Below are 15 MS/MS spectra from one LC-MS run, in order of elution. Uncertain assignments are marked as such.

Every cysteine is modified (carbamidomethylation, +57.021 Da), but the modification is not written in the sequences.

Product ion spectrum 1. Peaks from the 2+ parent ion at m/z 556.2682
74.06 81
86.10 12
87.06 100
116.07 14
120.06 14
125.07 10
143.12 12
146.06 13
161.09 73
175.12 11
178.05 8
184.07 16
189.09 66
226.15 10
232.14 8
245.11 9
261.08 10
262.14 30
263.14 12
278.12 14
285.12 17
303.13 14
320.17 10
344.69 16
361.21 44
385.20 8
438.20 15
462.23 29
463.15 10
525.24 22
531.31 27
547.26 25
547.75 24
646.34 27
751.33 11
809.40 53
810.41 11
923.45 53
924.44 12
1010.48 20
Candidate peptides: {"TSNYDGIVDK": 0.99}
Bond coverage: 7 of 9
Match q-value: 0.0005
Taxon: Haloferax mediterranei
Fragment ions:
74.06 81 a1
86.10 12 L/I immonium
87.06 100 N immonium
116.07 14 none
120.06 14 none
125.07 10 none
143.12 12 none
146.06 13 none
161.09 73 a2
175.12 11 none
178.05 8 none
184.07 16 none
189.09 66 b2
226.15 10 none
232.14 8 none
245.11 9 y2-NH3
261.08 10 none
262.14 30 y2
263.14 12 none
278.12 14 internal NY
285.12 17 b3-H2O
303.13 14 b3
320.17 10 none
344.69 16 none
361.21 44 y3
385.20 8 none
438.20 15 none
462.23 29 y8²⁺
463.15 10 none
525.24 22 none
531.31 27 y5
547.26 25 parent-H2O²⁺
547.75 24 parent-NH3²⁺
646.34 27 y6
751.33 11 b7
809.40 53 y7
810.41 11 none
923.45 53 y8
924.44 12 none
1010.48 20 y9

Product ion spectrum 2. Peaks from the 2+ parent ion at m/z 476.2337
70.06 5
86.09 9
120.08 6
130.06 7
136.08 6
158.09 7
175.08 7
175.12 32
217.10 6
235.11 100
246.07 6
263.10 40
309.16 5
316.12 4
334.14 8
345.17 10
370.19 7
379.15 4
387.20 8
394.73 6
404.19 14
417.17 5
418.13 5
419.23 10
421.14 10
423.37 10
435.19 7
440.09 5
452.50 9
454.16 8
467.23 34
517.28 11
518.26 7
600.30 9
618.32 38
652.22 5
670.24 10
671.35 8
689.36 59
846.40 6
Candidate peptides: {"DFATLNDR": 0.99}
Bond coverage: 5 of 7
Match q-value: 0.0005
Taxon: Haloferax mediterranei
Fragment ions:
70.06 5 none
86.09 9 L/I immonium
120.08 6 F immonium
130.06 7 none
136.08 6 none
158.09 7 y1-NH3
175.08 7 none
175.12 32 y1
217.10 6 none
235.11 100 a2
246.07 6 none
263.10 40 b2
309.16 5 none
316.12 4 b3-H2O
334.14 8 b3
345.17 10 none
370.19 7 none
379.15 4 none
387.20 8 none
394.73 6 none
404.19 14 y3
417.17 5 b4-H2O
418.13 5 none
419.23 10 none
421.14 10 none
423.37 10 none
435.19 7 b4
440.09 5 none
452.50 9 none
454.16 8 none
467.23 34 parent-H2O²⁺
517.28 11 y4
518.26 7 none
600.30 9 y5-H2O
618.32 38 y5
652.22 5 none
670.24 10 none
671.35 8 y6-H2O
689.36 59 y6
846.40 6 none

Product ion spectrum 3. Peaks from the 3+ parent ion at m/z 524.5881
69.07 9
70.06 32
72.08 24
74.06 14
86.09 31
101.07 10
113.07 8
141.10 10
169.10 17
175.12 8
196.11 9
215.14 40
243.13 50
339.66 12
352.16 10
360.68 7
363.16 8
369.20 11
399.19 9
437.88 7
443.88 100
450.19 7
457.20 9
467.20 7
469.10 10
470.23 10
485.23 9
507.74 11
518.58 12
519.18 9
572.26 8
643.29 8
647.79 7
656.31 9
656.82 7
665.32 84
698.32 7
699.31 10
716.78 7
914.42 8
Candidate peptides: {"IEPAFTNTDVDHGR": 0.90}
Bond coverage: 6 of 13
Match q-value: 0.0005
Taxon: Haloferax mediterranei
Fragment ions:
69.07 9 none
70.06 32 P immonium
72.08 24 V immonium
74.06 14 T immonium
86.09 31 L/I immonium
101.07 10 none
113.07 8 none
141.10 10 none
169.10 17 internal PA
175.12 8 y1
196.11 9 none
215.14 40 a2
243.13 50 b2
339.66 12 none
352.16 10 internal VDH
360.68 7 none
363.16 8 none
369.20 11 y3
399.19 9 none
437.88 7 none
443.88 100 y12³⁺
450.19 7 none
457.20 9 y8²⁺
467.20 7 y4-NH3
469.10 10 none
470.23 10 none
485.23 9 none
507.74 11 y9²⁺
518.58 12 parent-H2O³⁺
519.18 9 none
572.26 8 y10-H2O²⁺
643.29 8 none
647.79 7 none
656.31 9 y12-H2O²⁺
656.82 7 none
665.32 84 y12²⁺
698.32 7 y6
699.31 10 b13²⁺
716.78 7 none
914.42 8 none

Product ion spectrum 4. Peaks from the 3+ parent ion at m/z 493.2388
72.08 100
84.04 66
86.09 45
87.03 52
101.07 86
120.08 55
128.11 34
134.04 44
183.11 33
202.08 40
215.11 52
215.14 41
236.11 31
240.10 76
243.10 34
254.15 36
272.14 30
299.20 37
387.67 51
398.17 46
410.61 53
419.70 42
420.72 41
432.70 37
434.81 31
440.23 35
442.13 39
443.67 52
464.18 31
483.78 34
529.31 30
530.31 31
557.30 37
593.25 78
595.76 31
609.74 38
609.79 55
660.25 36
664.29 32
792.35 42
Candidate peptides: {"VTAWVEQASDRTD": 0.90}
Bond coverage: 4 of 12
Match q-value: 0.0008
Taxon: Haloferax mediterranei
Fragment ions:
72.08 100 V immonium
84.04 66 none
86.09 45 none
87.03 52 none
101.07 86 none
120.08 55 none
128.11 34 none
134.04 44 none
183.11 33 none
202.08 40 none
215.11 52 none
215.14 41 none
236.11 31 none
240.10 76 none
243.10 34 none
254.15 36 b3-H2O
272.14 30 none
299.20 37 none
387.67 51 y7-H2O²⁺
398.17 46 none
410.61 53 none
419.70 42 none
420.72 41 none
432.70 37 none
434.81 31 none
440.23 35 b4-H2O
442.13 39 none
443.67 52 none
464.18 31 none
483.78 34 none
529.31 30 a5
530.31 31 none
557.30 37 b5
593.25 78 y5
595.76 31 none
609.74 38 none
609.79 55 none
660.25 36 none
664.29 32 y6
792.35 42 y7

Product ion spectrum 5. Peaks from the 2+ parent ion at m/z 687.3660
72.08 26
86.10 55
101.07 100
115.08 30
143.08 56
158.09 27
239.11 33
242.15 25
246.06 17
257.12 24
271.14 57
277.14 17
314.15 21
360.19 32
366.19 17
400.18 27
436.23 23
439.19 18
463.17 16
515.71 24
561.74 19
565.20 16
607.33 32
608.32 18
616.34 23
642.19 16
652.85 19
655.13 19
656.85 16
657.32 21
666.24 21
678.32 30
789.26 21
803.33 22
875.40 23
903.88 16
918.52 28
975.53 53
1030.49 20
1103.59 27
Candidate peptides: {"AAQQGLDTTLVEK": 0.90}
Bond coverage: 4 of 12
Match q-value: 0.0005
Taxon: Haloferax mediterranei
Fragment ions:
72.08 26 V immonium
86.10 55 L/I immonium
101.07 100 Q immonium
115.08 30 a2
143.08 56 b2
158.09 27 none
239.11 33 none
242.15 25 none
246.06 17 none
257.12 24 none
271.14 57 b3
277.14 17 none
314.15 21 none
360.19 32 none
366.19 17 none
400.18 27 none
436.23 23 none
439.19 18 b5-NH3
463.17 16 none
515.71 24 none
561.74 19 none
565.20 16 none
607.33 32 y11-H2O²⁺
608.32 18 none
616.34 23 y11²⁺
642.19 16 none
652.85 19 none
655.13 19 none
656.85 16 none
657.32 21 none
666.24 21 none
678.32 30 none
789.26 21 none
803.33 22 none
875.40 23 none
903.88 16 none
918.52 28 y8
975.53 53 y9
1030.49 20 none
1103.59 27 y10

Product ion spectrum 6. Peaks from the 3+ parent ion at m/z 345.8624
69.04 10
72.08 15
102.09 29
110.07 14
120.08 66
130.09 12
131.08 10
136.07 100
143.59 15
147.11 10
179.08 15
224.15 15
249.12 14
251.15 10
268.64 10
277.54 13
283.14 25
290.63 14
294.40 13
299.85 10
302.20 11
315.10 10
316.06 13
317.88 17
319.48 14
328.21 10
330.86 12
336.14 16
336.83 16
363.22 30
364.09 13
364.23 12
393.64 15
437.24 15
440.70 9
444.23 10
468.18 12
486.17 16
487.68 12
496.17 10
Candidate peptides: {"YFGSAIHIK": 0.75}
Fragment ions:
69.04 10 none
72.08 15 none
102.09 29 none
110.07 14 H immonium
120.08 66 F immonium
130.09 12 y1-NH3
131.08 10 none
136.07 100 Y immonium
143.59 15 none
147.11 10 y1
179.08 15 none
224.15 15 none
249.12 14 none
251.15 10 none
268.64 10 none
277.54 13 none
283.14 25 a2
290.63 14 none
294.40 13 none
299.85 10 none
302.20 11 none
315.10 10 none
316.06 13 none
317.88 17 none
319.48 14 none
328.21 10 none
330.86 12 none
336.14 16 none
336.83 16 none
363.22 30 y7²⁺
364.09 13 none
364.23 12 none
393.64 15 none
437.24 15 none
440.70 9 none
444.23 10 none
468.18 12 none
486.17 16 none
487.68 12 none
496.17 10 none

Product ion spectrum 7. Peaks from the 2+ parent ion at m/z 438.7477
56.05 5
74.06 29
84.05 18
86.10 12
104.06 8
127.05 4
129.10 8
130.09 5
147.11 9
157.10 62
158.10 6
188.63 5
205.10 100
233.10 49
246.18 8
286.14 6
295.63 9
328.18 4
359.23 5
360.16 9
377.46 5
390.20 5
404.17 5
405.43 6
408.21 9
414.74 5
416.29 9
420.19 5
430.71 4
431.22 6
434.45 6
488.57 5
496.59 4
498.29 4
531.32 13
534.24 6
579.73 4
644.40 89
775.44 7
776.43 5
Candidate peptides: {"TMLDVAVK": 0.99}
Bond coverage: 6 of 7
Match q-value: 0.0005
Taxon: Haloferax mediterranei
Fragment ions:
56.05 5 none
74.06 29 a1
84.05 18 none
86.10 12 L/I immonium
104.06 8 M immonium
127.05 4 none
129.10 8 none
130.09 5 y1-NH3
147.11 9 y1
157.10 62 none
158.10 6 none
188.63 5 none
205.10 100 a2
233.10 49 b2
246.18 8 y2
286.14 6 internal DVA
295.63 9 none
328.18 4 none
359.23 5 none
360.16 9 internal MLD
377.46 5 none
390.20 5 none
404.17 5 none
405.43 6 none
408.21 9 none
414.74 5 none
416.29 9 y4
420.19 5 none
430.71 4 none
431.22 6 none
434.45 6 none
488.57 5 none
496.59 4 none
498.29 4 none
531.32 13 y5
534.24 6 none
579.73 4 none
644.40 89 y6
775.44 7 y7
776.43 5 none

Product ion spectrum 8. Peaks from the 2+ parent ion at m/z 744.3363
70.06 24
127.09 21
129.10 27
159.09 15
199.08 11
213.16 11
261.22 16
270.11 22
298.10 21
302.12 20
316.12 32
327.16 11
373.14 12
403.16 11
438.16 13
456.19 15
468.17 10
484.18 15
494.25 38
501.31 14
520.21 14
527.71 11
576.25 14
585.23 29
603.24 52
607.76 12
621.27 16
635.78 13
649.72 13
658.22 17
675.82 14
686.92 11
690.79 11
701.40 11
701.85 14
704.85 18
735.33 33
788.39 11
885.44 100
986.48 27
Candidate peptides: {"EADWTPGDDIVNR": 0.90}
Bond coverage: 5 of 12
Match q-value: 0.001
Taxon: Haloferax mediterranei
Fragment ions:
70.06 24 P immonium
127.09 21 none
129.10 27 none
159.09 15 W immonium
199.08 11 none
213.16 11 none
261.22 16 none
270.11 22 internal PGD
298.10 21 b3-H2O
302.12 20 internal DW
316.12 32 b3
327.16 11 none
373.14 12 none
403.16 11 internal DWT
438.16 13 none
456.19 15 none
468.17 10 none
484.18 15 b4-H2O
494.25 38 none
501.31 14 y4
520.21 14 none
527.71 11 none
576.25 14 none
585.23 29 b5-H2O
603.24 52 b5
607.76 12 none
621.27 16 none
635.78 13 y11-NH3²⁺
649.72 13 none
658.22 17 none
675.82 14 none
686.92 11 none
690.79 11 none
701.40 11 none
701.85 14 none
704.85 18 none
735.33 33 parent-H2O²⁺
788.39 11 y7
885.44 100 y8
986.48 27 y9

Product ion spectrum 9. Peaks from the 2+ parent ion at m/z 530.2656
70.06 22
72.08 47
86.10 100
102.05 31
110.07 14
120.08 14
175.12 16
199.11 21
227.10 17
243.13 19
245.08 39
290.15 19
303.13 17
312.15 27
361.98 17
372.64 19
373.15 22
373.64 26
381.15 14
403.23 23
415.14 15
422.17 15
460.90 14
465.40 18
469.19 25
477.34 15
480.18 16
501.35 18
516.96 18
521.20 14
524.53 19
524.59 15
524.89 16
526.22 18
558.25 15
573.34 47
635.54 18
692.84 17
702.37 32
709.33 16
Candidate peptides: {"EDIEAVLDR": 0.90}
Bond coverage: 7 of 8
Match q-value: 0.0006
Taxon: Haloferax mediterranei
Fragment ions:
70.06 22 none
72.08 47 V immonium
86.10 100 L/I immonium
102.05 31 a1
110.07 14 none
120.08 14 none
175.12 16 y1
199.11 21 none
227.10 17 none
243.13 19 none
245.08 39 b2
290.15 19 y2
303.13 17 none
312.15 27 none
361.98 17 none
372.64 19 none
373.15 22 none
373.64 26 none
381.15 14 none
403.23 23 y3
415.14 15 none
422.17 15 none
460.90 14 none
465.40 18 none
469.19 25 b4-H2O
477.34 15 none
480.18 16 none
501.35 18 none
516.96 18 none
521.20 14 none
524.53 19 none
524.59 15 none
524.89 16 none
526.22 18 none
558.25 15 b5
573.34 47 y5
635.54 18 none
692.84 17 none
702.37 32 y6
709.33 16 none

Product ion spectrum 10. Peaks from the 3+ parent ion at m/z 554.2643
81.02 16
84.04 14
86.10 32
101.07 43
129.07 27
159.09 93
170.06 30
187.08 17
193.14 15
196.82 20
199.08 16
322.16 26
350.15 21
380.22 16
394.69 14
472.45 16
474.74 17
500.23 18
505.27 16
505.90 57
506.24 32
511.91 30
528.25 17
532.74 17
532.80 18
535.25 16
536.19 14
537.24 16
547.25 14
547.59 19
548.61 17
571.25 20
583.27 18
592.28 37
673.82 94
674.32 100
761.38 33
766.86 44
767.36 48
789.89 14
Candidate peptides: {"GAWYGDHLDELQTR": 0.90}
Bond coverage: 4 of 13
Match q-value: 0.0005
Taxon: Haloferax mediterranei
Fragment ions:
81.02 16 none
84.04 14 E-H2O immonium
86.10 32 L/I immonium
101.07 43 a2
129.07 27 b2
159.09 93 W immonium
170.06 30 none
187.08 17 none
193.14 15 none
196.82 20 none
199.08 16 none
322.16 26 none
350.15 21 none
380.22 16 none
394.69 14 none
472.45 16 none
474.74 17 none
500.23 18 none
505.27 16 none
505.90 57 none
506.24 32 none
511.91 30 none
528.25 17 none
532.74 17 none
532.80 18 none
535.25 16 none
536.19 14 none
537.24 16 none
547.25 14 none
547.59 19 none
548.61 17 none
571.25 20 none
583.27 18 y10-H2O²⁺
592.28 37 y10²⁺
673.82 94 y11²⁺
674.32 100 y11²⁺ M+1
761.38 33 y6
766.86 44 y12²⁺
767.36 48 y12²⁺ M+1
789.89 14 none

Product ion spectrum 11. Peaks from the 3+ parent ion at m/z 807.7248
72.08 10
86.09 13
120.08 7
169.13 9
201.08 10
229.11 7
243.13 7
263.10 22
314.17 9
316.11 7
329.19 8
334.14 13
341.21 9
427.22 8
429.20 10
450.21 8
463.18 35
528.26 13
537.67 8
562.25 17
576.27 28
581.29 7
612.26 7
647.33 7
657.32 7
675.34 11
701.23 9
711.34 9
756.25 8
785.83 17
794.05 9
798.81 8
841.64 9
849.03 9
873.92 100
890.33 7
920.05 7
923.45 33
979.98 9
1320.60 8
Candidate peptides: {"FDAEIVPVETPDGLVEHDEGPR": 0.90}
Bond coverage: 8 of 21
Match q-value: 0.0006
Taxon: Haloferax mediterranei
Fragment ions:
72.08 10 V immonium
86.09 13 L/I immonium
120.08 7 F immonium
169.13 9 none
201.08 10 none
229.11 7 none
243.13 7 internal EI
263.10 22 b2
314.17 9 internal AEI
316.11 7 internal DAE
329.19 8 y3
334.14 13 b3
341.21 9 none
427.22 8 internal PVET
429.20 10 internal DAEI
450.21 8 none
463.18 35 b4
528.26 13 none
537.67 8 none
562.25 17 none
576.27 28 b5
581.29 7 none
612.26 7 none
647.33 7 none
657.32 7 b6-H2O
675.34 11 b6
701.23 9 none
711.34 9 y13²⁺
756.25 8 none
785.83 17 none
794.05 9 none
798.81 8 none
841.64 9 none
849.03 9 none
873.92 100 y16²⁺
890.33 7 none
920.05 7 none
923.45 33 y17²⁺
979.98 9 y18²⁺
1320.60 8 y12

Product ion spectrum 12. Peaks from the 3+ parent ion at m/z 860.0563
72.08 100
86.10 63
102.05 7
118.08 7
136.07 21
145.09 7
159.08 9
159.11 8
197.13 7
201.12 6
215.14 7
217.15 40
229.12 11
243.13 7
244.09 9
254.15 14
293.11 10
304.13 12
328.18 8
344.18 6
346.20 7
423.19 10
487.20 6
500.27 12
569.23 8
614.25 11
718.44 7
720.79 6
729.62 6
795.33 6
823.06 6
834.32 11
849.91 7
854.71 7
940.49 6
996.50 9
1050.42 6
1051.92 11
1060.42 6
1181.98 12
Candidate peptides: {"GTYEYYCIPHEMNGM(+15.99)VGTIEVV": 0.45, "GTYEYYCIPHEM(+15.99)NGMVGTIEVV": 0.40}
The doubt is over which residue is modified.
Taxon: Haloferax mediterranei
Fragment ions for the first candidate:
72.08 100 V immonium
86.10 63 L/I immonium
102.05 7 none
118.08 7 y1
136.07 21 Y immonium
145.09 7 none
159.08 9 b2
159.11 8 none
197.13 7 internal TI-H2O
201.12 6 none
215.14 7 internal TI
217.15 40 y2
229.12 11 internal EV
243.13 7 internal IE
244.09 9 none
254.15 14 none
293.11 10 internal YE
304.13 12 b3-H2O
328.18 8 y3-H2O
344.18 6 none
346.20 7 y3
423.19 10 none
487.20 6 none
500.27 12 none
569.23 8 none
614.25 11 b5
718.44 7 none
720.79 6 none
729.62 6 none
795.33 6 none
823.06 6 none
834.32 11 none
849.91 7 none
854.71 7 none
940.49 6 none
996.50 9 none
1050.42 6 b8
1051.92 11 b18-NH3²⁺
1060.42 6 b18²⁺
1181.98 12 none

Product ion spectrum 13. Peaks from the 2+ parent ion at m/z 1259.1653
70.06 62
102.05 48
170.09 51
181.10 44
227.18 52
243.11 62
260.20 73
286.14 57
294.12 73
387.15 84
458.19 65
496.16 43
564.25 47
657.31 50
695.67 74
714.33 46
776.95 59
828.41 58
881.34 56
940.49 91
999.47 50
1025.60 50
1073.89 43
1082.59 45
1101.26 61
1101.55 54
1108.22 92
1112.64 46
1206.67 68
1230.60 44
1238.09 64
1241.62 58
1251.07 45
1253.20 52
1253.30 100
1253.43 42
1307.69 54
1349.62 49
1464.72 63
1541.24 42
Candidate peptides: {"IIDEADAVILGTPVYHGSYSGVLK": 0.60}
Fragment ions:
70.06 62 P immonium
102.05 48 none
170.09 51 none
181.10 44 none
227.18 52 b2
243.11 62 none
260.20 73 y2
286.14 57 none
294.12 73 none
387.15 84 none
458.19 65 none
496.16 43 none
564.25 47 none
657.31 50 b6
695.67 74 none
714.33 46 none
776.95 59 none
828.41 58 none
881.34 56 none
940.49 91 b9
999.47 50 none
1025.60 50 none
1073.89 43 none
1082.59 45 none
1101.26 61 none
1101.55 54 none
1108.22 92 none
1112.64 46 none
1206.67 68 none
1230.60 44 none
1238.09 64 none
1241.62 58 none
1251.07 45 none
1253.20 52 none
1253.30 100 none
1253.43 42 none
1307.69 54 none
1349.62 49 none
1464.72 63 y14
1541.24 42 none

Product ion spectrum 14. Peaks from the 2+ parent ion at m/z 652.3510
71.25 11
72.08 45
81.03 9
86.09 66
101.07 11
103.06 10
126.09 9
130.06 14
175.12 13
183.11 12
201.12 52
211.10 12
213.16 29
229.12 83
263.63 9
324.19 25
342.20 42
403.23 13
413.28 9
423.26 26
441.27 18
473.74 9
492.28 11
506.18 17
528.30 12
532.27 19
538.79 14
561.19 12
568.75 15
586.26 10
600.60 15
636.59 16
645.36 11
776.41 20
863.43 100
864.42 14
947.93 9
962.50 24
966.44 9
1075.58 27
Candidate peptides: {"EVLVSMIEDIR": 0.99}
Bond coverage: 8 of 10
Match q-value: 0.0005
Taxon: Haloferax mediterranei
Fragment ions:
71.25 11 none
72.08 45 V immonium
81.03 9 none
86.09 66 L/I immonium
101.07 11 none
103.06 10 none
126.09 9 none
130.06 14 none
175.12 13 y1
183.11 12 none
201.12 52 a2
211.10 12 none
213.16 29 internal VL
229.12 83 b2
263.63 9 none
324.19 25 b3-H2O
342.20 42 b3
403.23 13 y3
413.28 9 none
423.26 26 b4-H2O
441.27 18 b4
473.74 9 none
492.28 11 none
506.18 17 none
528.30 12 b5
532.27 19 y4
538.79 14 none
561.19 12 none
568.75 15 none
586.26 10 none
600.60 15 none
636.59 16 none
645.36 11 y5
776.41 20 y6
863.43 100 y7
864.42 14 none
947.93 9 none
962.50 24 y8
966.44 9 none
1075.58 27 y9

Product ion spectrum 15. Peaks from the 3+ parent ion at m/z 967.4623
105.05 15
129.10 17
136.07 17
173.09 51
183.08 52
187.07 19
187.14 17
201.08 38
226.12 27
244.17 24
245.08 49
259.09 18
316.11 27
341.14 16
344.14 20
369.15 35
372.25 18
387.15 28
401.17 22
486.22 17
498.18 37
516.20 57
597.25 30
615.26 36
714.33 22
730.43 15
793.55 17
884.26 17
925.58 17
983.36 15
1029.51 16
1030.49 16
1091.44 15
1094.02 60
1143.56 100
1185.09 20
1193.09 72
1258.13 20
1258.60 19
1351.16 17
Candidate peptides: {"EAADEVVETAYEEYVETLEGMGIKPK": 0.90}
Bond coverage: 9 of 25
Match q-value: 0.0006
Taxon: Haloferax mediterranei
Fragment ions:
105.05 15 none
129.10 17 y1-H2O
136.07 17 Y immonium
173.09 51 a2
183.08 52 b2-H2O
187.07 19 internal AD
187.14 17 none
201.08 38 b2
226.12 27 none
244.17 24 y2
245.08 49 none
259.09 18 internal EE
316.11 27 internal ADE
341.14 16 none
344.14 20 internal DEV
369.15 35 none
372.25 18 y3
387.15 28 b4
401.17 22 none
486.22 17 none
498.18 37 b5-H2O
516.20 57 b5
597.25 30 b6-H2O
615.26 36 b6
714.33 22 b7
730.43 15 y7
793.55 17 none
884.26 17 none
925.58 17 none
983.36 15 none
1029.51 16 y18²⁺
1030.49 16 none
1091.44 15 none
1094.02 60 y19²⁺
1143.56 100 y20²⁺
1185.09 20 none
1193.09 72 y21²⁺
1258.13 20 none
1258.60 19 none
1351.16 17 none

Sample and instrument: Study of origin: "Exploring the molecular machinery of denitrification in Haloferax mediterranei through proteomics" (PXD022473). The sample derives from Haloferax mediterranei ATCC 33500. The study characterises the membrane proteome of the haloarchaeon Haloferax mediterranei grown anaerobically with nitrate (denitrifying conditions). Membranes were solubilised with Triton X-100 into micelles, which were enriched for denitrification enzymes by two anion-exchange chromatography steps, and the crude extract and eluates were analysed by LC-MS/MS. Membrane pellet solubilised with Triton X-100, enriched by DEAE-Sepharose then Q-Sepharose; TCA precipitation, reduction, alkylation, trypsin in-solution digestion, C18 desalting; Agilent 1290 LC with AdvanceBio peptide mapping column, 6550 QTOF, positive ESI, Auto MS/MS top 20. Conditions of this sample: strain: R-4 (ATCC 33500); material: membrane fraction (detergent micelles); genotype: wild type; treatment: anaerobic with 50 mM nitrate (denitrifying); time: 6 days anaerobic incubation; medium: 20% salt water with 0.5% yeast extract; extract: Triton X-100 solubilised membrane proteins; method: reversed-phase peptide LC, positive ESI QTOF, Auto MS/MS. Protein digestion was performed with trypsin. Fragmented using CID.